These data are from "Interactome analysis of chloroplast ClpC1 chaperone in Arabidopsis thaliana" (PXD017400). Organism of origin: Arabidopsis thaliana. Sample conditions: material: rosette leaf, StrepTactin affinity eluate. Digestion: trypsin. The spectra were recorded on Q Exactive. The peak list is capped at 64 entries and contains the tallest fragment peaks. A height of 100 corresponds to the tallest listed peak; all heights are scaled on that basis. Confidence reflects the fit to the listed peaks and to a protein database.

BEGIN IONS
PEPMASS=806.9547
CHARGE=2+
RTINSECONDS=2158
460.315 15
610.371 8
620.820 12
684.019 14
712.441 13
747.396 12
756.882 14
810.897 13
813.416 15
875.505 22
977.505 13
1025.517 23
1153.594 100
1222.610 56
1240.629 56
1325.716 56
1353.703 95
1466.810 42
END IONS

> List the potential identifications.
LRLSEIYYDSLLK
ID confidence: 0.99

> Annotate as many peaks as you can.
460.315 → y4
620.820 → b10^2
712.441 → b6
875.505 → b7
1153.594 → b9
1222.610 → b10-H2O
1240.629 → b10
1325.716 → y11-H2O
1353.703 → b11
1466.810 → b12